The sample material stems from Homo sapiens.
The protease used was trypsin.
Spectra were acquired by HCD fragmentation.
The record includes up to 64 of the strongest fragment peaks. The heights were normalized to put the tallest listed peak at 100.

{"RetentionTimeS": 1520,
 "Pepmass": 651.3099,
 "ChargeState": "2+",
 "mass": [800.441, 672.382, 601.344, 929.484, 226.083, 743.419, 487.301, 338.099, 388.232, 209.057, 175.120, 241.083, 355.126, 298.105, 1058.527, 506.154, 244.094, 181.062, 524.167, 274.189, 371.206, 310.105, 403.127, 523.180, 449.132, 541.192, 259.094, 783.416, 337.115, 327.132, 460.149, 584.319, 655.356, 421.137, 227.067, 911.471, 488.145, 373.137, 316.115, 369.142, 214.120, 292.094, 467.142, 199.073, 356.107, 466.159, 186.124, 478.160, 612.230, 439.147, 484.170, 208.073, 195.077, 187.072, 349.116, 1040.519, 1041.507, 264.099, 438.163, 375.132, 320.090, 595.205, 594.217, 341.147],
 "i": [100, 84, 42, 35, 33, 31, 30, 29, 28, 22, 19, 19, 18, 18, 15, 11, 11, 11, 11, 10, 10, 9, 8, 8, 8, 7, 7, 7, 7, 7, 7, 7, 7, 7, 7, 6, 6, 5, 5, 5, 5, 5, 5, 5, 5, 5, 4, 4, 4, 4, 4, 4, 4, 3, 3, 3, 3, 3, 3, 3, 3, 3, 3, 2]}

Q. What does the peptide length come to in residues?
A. Number of residues: 12.

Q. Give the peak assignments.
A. 800.441 [y8]; 672.382 [y6]; 601.344 [y5]; 929.484 [y9]; 226.083 [b2-H2O]; 743.419 [y7]; 487.301 [y4]; 388.232 [y3]; 175.120 [y1]; 241.083 [Q(deam)E-H2O internal]; 355.126 [b3-H2O]; 298.105 [Q(deam)EG-H2O internal]; 1058.527 [y10]; 244.094 [b2]; 274.189 [y2]; 371.206 [y3-NH3]; 541.192 [b5-H2O]; 259.094 [Q(deam)E internal]; 783.416 [y8-NH3]; 584.319 [y5-NH3]; 655.356 [y6-NH3]; 227.067 [b2-NH3]; 911.471 [y9-H2O]; 373.137 [b3]; 316.115 [Q(deam)EG internal]; 214.120 [NV internal]; 356.107 [b3-NH3]; 186.124 [NV-CO internal]; 612.230 [b6-H2O]; 484.170 [b4-H2O]; 187.072 [EG internal]; 1040.519 [y10-H2O]; 1041.507 [y10-NH3]

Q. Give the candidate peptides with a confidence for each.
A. {"ENQ(deam)EGAANVNVR": "99%"}

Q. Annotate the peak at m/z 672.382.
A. The ion y6 accounts for m/z 672.382: the last 6 residues (ANVNVR), charge 1+.